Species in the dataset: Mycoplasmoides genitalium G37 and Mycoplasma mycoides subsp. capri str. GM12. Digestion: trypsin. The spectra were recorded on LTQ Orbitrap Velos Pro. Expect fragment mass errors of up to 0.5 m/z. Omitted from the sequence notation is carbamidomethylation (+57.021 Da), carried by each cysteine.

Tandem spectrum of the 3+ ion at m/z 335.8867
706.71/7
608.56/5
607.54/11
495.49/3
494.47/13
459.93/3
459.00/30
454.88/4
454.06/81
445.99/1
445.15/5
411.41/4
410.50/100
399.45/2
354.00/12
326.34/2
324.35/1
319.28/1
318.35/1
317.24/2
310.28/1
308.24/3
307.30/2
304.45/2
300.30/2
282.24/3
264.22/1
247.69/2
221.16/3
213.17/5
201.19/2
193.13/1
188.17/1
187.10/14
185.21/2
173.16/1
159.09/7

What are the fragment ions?
494.47: y4, 607.54: y5, 706.71: y6, 354.00: y6^2, 410.50: y7^2, 454.06: y8^2, 187.10: b2, 300.30: b3, 399.45: b4, 282.24: b3-H2O, 495.49: y4 M+1, 608.56: y5 M+1

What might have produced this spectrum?
VSLVLPHLK
Confidence in the match: secure
Runners-up: n/a

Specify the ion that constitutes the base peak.
m/z 410.50: y7^2, the last 7 residues (LVLPHLK), charge 2+.

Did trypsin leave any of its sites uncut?
No.

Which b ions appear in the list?
b2, b3 and b4.